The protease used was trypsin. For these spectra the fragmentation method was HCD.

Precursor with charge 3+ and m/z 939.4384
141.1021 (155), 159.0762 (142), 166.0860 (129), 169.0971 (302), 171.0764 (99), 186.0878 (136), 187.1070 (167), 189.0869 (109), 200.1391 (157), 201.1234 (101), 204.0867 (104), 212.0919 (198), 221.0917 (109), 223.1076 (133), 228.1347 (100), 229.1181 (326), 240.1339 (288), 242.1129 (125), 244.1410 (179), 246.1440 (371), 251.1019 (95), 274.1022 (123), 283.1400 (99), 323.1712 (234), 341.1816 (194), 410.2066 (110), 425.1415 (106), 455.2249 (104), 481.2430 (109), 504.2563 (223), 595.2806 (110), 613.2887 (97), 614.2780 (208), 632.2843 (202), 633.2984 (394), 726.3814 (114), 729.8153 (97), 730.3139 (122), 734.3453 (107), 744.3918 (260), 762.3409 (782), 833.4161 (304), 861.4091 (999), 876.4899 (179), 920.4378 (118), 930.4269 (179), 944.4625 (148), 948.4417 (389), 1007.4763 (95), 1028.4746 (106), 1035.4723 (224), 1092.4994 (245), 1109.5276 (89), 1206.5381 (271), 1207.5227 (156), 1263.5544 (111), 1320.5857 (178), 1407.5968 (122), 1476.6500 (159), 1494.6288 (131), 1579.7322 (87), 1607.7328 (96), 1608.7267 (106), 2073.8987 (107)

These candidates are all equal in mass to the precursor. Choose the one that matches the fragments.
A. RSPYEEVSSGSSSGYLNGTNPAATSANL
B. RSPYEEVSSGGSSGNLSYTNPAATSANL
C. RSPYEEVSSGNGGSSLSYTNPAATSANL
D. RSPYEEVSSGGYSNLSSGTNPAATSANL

The peptide is RSPYEEVSSGNGGSSLSYTNPAATSANL (C).

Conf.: 0.99
What each peak is: 141.1021 -> PA-CO internal; 159.0762 -> SA internal; 169.0971 -> PA internal; 171.0764 -> TS-H2O internal; 186.0878 -> AN internal; 187.1070 -> VS internal; 189.0869 -> TS internal; 201.1234 -> SL internal; 223.1076 -> SY-CO internal; 228.1347 -> y2-H2O; 229.1181 -> y2-NH3; 240.1339 -> PAA internal; 244.1410 -> b2; 246.1440 -> y2; 251.1019 -> SY internal; 283.1400 -> NPA internal; 341.1816 -> PAAT internal; 504.2563 -> b4; 632.2843 -> b12(2+); 633.2984 -> b5; 726.3814 -> y8-H2O; 734.3453 -> a6; 744.3918 -> y8; 762.3409 -> b6; 833.4161 -> a7; 861.4091 -> b7; 930.4269 -> b8-H2O; 948.4417 -> b8; 1007.4763 -> a9; 1035.4723 -> b9; 1092.4994 -> b10; 1206.5381 -> b11; 1263.5544 -> b12; 1320.5857 -> b13; 1407.5968 -> b14; 1476.6500 -> b15-H2O; 1494.6288 -> b15; 1579.7322 -> a16; 1607.7328 -> b16; 1608.7267 -> b16 13C